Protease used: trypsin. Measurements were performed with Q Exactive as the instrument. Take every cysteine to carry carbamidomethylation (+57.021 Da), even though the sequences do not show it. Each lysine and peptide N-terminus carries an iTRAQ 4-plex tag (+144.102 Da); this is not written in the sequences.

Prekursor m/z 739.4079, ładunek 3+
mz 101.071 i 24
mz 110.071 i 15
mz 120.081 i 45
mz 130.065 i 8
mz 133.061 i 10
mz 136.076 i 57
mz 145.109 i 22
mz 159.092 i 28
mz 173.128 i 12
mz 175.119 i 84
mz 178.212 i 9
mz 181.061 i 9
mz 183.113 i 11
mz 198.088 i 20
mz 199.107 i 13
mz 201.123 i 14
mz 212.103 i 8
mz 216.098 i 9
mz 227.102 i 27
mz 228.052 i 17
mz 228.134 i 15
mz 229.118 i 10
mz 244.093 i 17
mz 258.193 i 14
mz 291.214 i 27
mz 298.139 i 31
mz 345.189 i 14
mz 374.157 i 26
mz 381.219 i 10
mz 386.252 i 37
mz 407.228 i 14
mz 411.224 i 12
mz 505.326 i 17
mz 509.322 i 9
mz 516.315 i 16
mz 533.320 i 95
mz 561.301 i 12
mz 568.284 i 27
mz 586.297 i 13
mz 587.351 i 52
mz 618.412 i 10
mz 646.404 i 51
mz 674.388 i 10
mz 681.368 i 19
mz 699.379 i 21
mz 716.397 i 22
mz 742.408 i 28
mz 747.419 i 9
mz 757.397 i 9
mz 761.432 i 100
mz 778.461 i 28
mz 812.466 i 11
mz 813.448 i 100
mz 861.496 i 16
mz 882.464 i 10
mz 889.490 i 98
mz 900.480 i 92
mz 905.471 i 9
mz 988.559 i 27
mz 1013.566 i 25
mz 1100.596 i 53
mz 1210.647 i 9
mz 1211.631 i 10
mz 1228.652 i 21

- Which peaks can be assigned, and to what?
  - 175.119: y1+
- 516.315: y4+
- 587.351: y5+
- 716.397: y6+
- 813.448: y7+
- 407.228: y7++
- 900.480: y8+
- 1013.566: y9+
- 1100.596: y10+
- 1228.652: y11+
- 258.193: b1+
- 386.252: b2+
- 533.320: b3+
- 646.404: b4+
- 761.432: b5+
- 889.490: b6+
- 988.559: b7+
- 882.464: y8-H2O+
- 1210.647: y11-H2O+
- 1211.631: y11-NH3+
- 505.326: a3+
- 618.412: a4+
- 861.496: a6+
- 173.128: int SL-CO
- 183.113: int SL-H2O
- 198.088: int QS-H2O
- 199.107: int PE-CO
- 201.123: int SL
- 216.098: int QS
- 227.102: int PE
- 228.134: int QV
- 229.118: int LD
- 244.093: int DQ
- 298.139: int PEA
- 411.224: int PEAL
- 101.071: immonium Q
- 120.081: immonium F
- 145.109: cleaved tag

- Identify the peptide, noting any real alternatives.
  IQFLDQVQSLSPEALLDR
Reliability: 99%

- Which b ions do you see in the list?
  b1, b2, b3, b4, b5, b6 and b7.

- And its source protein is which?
  Coiled-coil domain-containing protein 40 (Ccdc40, Q8BI79), residues 296 to 313.